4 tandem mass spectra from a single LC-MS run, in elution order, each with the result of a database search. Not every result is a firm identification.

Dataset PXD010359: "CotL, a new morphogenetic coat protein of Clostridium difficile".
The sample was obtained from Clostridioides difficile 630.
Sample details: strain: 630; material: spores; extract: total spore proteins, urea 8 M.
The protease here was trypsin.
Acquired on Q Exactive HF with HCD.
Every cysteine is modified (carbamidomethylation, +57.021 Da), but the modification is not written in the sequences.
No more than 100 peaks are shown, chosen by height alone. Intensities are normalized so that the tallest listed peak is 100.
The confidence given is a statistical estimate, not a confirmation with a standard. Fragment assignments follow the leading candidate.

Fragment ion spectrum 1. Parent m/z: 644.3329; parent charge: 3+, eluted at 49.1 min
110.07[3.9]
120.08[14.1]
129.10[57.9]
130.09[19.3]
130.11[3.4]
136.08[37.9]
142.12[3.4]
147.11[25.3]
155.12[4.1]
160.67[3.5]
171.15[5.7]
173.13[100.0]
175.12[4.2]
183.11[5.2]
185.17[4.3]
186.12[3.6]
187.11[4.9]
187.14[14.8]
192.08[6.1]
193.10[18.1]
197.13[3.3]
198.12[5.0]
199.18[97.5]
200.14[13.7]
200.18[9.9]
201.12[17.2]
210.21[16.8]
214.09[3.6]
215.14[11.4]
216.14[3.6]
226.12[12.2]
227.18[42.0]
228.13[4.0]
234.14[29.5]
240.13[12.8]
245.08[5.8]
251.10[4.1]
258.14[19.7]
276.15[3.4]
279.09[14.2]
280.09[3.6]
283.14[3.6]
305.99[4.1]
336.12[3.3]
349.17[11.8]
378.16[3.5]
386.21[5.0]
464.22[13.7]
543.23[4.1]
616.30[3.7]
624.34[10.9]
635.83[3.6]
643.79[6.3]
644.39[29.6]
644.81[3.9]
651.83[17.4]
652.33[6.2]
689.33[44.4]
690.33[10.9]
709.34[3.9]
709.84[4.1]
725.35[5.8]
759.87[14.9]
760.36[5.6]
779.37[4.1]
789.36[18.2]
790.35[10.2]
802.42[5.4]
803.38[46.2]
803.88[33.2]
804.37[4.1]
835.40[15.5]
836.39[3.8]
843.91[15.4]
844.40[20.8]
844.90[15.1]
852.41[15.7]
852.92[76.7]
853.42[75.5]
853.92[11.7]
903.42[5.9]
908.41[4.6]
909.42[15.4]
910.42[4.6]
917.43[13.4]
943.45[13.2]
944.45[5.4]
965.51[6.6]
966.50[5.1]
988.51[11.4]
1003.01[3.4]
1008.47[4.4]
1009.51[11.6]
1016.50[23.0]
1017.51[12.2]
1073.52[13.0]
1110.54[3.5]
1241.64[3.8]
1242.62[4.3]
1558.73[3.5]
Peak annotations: 129.10 (y1-H2O), 130.09 (y1-NH3), 130.11 (y1-H2O 13C), 147.11 (y1), 199.18 (a2), 200.18 (a2 13C), 227.18 (b2), 258.14 (y2-H2O), 276.15 (y2), 283.14 (PQG internal), 464.22 (y4), 543.23 (PQGME internal), 651.83 (y12^2), 652.33 (y12^2 13C), 689.33 (y6), 690.33 (y6 13C), 709.34 (y13^2), 709.84 (y13^2 13C), 759.87 (y14^2), 802.42 (y7), 803.38 (y15^2), 803.88 (y15^2 13C), 843.91 (y16-H2O^2), 844.40 (y16-NH3^2), 844.90 (y16-NH3^2 13C), 852.92 (y16^2), 853.42 (y16^2 13C), 853.92 (y16^2 13C2)
Call: LIVSTDASGREIPQGMEK
Confidence in the match: very strong
Molecular formula: C81H139N23O29S; Error: -3.2 ppm

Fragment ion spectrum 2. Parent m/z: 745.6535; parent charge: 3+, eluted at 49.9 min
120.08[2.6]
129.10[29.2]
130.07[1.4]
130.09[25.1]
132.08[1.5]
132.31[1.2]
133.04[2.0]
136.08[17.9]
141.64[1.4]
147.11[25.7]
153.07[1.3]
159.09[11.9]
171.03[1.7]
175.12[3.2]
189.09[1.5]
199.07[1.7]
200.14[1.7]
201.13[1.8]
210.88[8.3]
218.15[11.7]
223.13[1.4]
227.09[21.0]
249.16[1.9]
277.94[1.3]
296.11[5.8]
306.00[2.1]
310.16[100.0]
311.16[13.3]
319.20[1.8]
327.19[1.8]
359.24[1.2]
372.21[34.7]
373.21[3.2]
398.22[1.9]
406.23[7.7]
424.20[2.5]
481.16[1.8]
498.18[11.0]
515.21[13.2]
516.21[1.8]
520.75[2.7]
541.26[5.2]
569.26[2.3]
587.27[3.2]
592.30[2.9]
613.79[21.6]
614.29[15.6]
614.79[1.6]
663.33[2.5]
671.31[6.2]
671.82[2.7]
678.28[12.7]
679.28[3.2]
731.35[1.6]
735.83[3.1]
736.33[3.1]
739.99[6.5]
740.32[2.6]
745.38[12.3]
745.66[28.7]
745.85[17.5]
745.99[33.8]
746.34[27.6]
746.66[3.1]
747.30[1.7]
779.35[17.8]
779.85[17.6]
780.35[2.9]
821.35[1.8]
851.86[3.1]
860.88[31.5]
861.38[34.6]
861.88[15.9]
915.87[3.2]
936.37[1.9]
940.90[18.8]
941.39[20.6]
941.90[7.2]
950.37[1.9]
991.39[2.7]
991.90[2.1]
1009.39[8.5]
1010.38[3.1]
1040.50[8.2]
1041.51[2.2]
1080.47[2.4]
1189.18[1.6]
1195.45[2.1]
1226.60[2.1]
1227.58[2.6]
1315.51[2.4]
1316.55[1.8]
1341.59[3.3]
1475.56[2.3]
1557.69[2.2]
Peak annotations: no assignments
Call: none found

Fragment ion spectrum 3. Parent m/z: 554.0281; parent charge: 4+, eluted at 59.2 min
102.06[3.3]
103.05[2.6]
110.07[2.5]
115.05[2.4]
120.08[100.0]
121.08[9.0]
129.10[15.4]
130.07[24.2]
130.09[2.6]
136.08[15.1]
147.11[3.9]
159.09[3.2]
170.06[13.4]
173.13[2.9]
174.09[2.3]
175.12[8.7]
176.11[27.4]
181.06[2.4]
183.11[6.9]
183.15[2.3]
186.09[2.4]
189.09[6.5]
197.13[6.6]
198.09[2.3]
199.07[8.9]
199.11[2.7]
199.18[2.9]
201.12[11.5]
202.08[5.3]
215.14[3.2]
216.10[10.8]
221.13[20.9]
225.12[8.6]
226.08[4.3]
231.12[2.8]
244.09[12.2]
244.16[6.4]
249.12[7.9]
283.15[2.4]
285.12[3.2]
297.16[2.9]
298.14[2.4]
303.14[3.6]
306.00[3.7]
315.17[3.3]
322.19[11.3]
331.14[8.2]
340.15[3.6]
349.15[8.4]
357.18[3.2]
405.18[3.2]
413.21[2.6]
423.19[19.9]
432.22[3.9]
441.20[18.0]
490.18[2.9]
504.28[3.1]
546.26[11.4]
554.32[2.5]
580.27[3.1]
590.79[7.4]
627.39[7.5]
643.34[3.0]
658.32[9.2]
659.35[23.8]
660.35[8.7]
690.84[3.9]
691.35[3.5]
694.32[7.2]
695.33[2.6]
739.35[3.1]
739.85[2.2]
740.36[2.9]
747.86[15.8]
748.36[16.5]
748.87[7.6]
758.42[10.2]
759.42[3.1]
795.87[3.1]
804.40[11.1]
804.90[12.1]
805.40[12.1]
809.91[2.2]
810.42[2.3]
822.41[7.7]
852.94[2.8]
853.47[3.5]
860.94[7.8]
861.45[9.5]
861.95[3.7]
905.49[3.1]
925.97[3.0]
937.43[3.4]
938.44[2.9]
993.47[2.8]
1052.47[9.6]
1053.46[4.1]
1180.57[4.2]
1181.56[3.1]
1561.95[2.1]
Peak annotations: no assignments
Call: no confident match

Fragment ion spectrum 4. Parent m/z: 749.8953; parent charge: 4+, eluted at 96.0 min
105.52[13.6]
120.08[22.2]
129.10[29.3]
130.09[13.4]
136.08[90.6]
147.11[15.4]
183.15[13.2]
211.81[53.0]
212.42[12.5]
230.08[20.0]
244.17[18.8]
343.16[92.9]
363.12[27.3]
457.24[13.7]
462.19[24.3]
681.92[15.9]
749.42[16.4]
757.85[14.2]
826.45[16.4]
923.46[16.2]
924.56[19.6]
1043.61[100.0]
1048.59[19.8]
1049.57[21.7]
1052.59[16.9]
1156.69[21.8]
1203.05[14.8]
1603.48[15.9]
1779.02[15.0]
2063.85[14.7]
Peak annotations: no assignments
Call: no reliable match